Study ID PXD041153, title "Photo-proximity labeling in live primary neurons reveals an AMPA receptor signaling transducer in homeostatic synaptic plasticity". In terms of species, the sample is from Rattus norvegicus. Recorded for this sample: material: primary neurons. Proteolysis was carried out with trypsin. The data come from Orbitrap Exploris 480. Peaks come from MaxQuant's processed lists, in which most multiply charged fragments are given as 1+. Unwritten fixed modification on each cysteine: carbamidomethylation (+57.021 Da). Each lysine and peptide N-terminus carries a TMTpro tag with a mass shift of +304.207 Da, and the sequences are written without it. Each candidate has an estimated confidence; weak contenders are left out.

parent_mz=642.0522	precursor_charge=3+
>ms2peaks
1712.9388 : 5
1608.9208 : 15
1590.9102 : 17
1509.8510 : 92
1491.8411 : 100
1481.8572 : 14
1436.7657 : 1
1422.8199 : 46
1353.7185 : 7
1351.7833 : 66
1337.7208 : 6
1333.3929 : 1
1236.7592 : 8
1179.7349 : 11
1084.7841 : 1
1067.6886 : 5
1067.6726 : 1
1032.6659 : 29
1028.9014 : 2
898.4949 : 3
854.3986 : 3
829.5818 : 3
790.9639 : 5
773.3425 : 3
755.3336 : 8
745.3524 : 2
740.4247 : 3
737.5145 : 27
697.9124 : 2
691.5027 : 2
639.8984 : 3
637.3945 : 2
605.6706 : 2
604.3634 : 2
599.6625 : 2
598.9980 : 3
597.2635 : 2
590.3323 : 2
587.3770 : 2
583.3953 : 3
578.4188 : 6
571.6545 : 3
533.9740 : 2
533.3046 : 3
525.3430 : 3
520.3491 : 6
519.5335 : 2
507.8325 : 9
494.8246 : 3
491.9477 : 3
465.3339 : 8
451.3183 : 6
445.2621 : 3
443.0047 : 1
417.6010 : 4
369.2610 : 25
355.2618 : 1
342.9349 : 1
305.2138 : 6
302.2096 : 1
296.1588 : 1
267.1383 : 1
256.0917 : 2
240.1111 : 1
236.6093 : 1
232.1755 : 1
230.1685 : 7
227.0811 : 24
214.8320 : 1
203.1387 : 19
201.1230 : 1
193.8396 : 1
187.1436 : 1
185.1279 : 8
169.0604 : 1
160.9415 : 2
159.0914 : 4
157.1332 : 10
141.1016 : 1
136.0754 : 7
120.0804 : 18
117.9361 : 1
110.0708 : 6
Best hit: KPPTFGDASVIAL
Chance of being right: 0.99
Elemental formula: C77[13C]14H148N16[15N]4O24
Precursor mass error: +1.1 ppm
Explained intensity: 70%
Neutral mass: 1923.135 Da
Annotated peaks: 203.1387 y2 | 737.5145 b1 | 369.2610 b1 2+ | 1032.6659 b4 | 1179.7349 b5 | 1236.7592 b6 | 1351.7833 b7 | 1422.8199 b8 | 1509.8510 b9 | 1608.9208 b10 | 185.1279 y2-H2O | 507.8325 b4-H2O 2+ | 1491.8411 b9-H2O | 1590.9102 b10-H2O | 1481.8572 a9 | 296.1588 internal PPT | 120.0804 imm F | 305.2138 intact tag